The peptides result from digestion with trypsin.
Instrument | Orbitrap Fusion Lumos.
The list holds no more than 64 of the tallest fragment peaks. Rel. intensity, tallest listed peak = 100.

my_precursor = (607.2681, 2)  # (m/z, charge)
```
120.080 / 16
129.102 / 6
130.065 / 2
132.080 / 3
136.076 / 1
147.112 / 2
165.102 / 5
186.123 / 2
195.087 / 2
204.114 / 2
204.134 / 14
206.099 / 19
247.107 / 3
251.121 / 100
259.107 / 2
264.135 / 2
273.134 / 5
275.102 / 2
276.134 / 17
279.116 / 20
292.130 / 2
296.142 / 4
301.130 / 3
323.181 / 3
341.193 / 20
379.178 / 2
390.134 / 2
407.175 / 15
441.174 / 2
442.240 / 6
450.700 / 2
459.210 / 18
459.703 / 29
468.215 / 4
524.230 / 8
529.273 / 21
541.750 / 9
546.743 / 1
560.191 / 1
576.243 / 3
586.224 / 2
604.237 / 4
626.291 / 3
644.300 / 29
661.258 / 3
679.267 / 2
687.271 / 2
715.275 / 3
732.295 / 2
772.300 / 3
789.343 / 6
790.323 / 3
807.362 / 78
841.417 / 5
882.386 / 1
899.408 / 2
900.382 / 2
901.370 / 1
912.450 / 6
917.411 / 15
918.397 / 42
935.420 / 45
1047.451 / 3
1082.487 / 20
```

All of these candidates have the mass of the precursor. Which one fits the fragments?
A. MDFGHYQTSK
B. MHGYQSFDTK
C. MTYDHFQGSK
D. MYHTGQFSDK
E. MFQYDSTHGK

The peptide is MFQYDSTHGK (E).

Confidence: firm, 99%
Explained peaks:
mz,ion
120.08,imm(F)
129.10,y1-18
136.08,imm(Y)
147.11,y1
186.12,y2-18
195.09,int(HG)
204.13,y2
251.12,a2
264.14,int(QY-28)
276.13,int(FQ)
279.12,b2
292.13,int(QY)
323.18,y3-18
341.19,y3
379.18,a3
407.18,b3
441.17,int(DSTH)
442.24,y4
459.21,y8-18(2+)
459.70,y8-17(2+)
468.22,y8(2+)
529.27,y5
541.75,y9(2+)
626.29,y6-18
644.30,y6
772.30,b6
807.36,y7
917.41,y8-18
918.40,y8-17
935.42,y8
1082.49,y9